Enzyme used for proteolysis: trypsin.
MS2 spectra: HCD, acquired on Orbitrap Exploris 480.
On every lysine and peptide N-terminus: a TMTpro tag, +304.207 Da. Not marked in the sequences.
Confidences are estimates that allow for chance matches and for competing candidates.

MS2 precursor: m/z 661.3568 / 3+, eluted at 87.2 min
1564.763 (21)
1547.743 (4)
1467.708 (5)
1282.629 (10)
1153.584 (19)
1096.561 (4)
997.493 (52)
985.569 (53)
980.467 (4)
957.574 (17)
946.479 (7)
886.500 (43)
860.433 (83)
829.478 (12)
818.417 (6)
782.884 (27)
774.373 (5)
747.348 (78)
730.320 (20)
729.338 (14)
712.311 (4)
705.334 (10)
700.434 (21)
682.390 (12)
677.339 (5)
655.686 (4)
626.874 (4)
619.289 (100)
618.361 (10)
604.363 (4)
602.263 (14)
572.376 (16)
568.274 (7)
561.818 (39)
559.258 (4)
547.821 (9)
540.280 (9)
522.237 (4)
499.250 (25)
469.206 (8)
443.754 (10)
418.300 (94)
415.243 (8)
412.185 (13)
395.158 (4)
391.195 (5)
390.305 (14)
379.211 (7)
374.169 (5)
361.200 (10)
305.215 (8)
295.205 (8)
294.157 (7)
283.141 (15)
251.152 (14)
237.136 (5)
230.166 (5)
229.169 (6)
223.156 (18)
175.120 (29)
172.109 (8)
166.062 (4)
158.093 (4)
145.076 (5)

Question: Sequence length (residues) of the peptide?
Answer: Number of residues: 15.

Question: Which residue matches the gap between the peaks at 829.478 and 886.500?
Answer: The spacing comes out at 57.022. That corresponds to glycine (G), residue mass 57.021.

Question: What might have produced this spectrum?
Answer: {"LPGQEGVHIQPMSER": "99%"}

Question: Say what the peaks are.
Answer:
y1 175.120
y3 391.195
y4 522.237
y5 619.289
y6 747.348
y7 860.433
y8 997.493
y8 2+ 499.250
y9 1096.561
y10 1153.584
y11 1282.629
y13 1467.708
y14 1564.763
y14 2+ 782.884
b1 418.300
b3 572.376
b4 700.434
b5 829.478
b6 886.500
b7 985.569
b8 2+ 561.818
b9 2+ 618.361
b10 2+ 682.390
y1-NH3 158.093
y3-NH3 374.169
y5-NH3 602.263
y6-H2O 729.338
y6-NH3 730.320
y8-NH3 980.467
y14-NH3 1547.743
y14-NH3 2+ 774.373
a1 390.305
a7 957.574
precursor-NH3 3+ 655.686
internal HI-CO 223.156
internal VH 237.136
internal HI 251.152
internal PGQ 283.141
internal GVH 294.157
internal HIQ 379.211
internal PGQE 412.185
internal PGQEG 469.206
internal PGQEGV 568.274
intact tag 305.215

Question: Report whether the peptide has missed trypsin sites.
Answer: No site was missed.

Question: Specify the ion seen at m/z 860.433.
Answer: The annotation at m/z 860.433 is y7, which stands for the last 7 residues (IQPMSER), charge 1+.